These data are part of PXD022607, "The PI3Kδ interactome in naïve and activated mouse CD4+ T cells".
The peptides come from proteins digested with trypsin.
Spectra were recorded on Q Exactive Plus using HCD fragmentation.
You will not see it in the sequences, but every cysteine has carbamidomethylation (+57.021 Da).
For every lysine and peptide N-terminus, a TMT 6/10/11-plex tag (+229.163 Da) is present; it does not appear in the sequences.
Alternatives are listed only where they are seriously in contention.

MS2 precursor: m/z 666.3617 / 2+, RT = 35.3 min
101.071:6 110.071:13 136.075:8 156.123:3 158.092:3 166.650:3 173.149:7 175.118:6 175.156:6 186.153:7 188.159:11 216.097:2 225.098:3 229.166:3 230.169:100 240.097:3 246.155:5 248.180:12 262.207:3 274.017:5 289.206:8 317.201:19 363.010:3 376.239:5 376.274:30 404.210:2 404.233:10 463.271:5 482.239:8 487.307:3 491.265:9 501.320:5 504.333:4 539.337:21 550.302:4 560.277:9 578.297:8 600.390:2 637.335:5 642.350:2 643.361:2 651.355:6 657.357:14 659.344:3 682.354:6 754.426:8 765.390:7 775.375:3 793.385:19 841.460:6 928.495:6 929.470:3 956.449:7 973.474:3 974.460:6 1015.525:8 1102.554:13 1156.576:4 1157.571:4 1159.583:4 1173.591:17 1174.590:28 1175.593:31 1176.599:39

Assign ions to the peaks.
101.071: Imm-Q; 136.075: Imm-Y; 230.169: intact tag; 289.206: a1; 317.201: b1; 376.239: a2; 376.274: y1; 404.233: b2; 463.271: a3; 491.265: b3; 539.337: y2; 550.302: a4; 578.297: b4; 657.357: precursor-H2O++; 754.426: y4; 765.390: a6; 775.375: b6-H2O; 793.385: b6; 841.460: y5; 928.495: y6; 956.449: b7; 1015.525: y7

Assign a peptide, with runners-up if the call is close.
{"SSSSSQYK": "99%"}

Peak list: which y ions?
y1, y2, y4, y5, y6 and y7.

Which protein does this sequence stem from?
GRAM domain-containing protein 2B (Gramd2b, Q6PEM6), residues 113 to 120.

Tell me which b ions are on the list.
b1, b2, b3, b4, b6 and b7.

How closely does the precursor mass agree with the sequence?
Using the theoretical m/z of 666.3640, one obtains an error of -3.4 ppm.